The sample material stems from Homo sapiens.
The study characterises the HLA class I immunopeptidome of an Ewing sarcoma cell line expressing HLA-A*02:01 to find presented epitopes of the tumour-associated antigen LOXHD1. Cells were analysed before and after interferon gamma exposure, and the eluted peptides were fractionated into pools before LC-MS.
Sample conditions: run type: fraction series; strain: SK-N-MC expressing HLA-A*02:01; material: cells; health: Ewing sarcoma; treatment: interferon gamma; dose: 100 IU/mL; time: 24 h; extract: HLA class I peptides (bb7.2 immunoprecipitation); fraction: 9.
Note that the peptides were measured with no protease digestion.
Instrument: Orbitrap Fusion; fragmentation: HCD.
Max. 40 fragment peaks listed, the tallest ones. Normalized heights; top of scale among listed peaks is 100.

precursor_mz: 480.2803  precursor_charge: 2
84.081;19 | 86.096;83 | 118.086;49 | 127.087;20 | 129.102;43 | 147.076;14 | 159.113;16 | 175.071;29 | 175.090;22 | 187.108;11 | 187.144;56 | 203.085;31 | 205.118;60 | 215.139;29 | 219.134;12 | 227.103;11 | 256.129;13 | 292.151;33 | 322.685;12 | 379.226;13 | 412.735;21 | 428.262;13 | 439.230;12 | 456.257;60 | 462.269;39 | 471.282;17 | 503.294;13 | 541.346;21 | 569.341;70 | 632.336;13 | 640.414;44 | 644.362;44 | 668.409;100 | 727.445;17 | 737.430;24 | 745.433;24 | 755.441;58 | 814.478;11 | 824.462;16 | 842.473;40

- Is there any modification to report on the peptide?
  None to report.

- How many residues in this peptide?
  Residues: 9.

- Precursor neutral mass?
  In daltons, 958.546, from (m/z − 1.00728) × 2.

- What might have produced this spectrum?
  {"RIGELVSSV": 0.99}

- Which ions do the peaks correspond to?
  118.09 is y1; 205.12 is y2; 292.15 is y3; 456.26 is b4; 569.34 is b5; 668.41 is b6; 755.44 is b7; 842.47 is b8; 187.11 is y2-H2O; 439.23 is b4-NH3; 737.43 is b7-H2O; 824.46 is b8-H2O; 412.74 is b8-H2O 2+; 428.26 is a4; 541.35 is a5; 640.41 is a6; 727.45 is a7; 814.48 is a8; 147.08 is internal SS-CO; 175.07 is internal SS; 86.10 is imm(L/I)

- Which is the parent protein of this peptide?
  Protocadherin Fat 4 (FAT4, Q6V0I7), residues 1329 to 1337.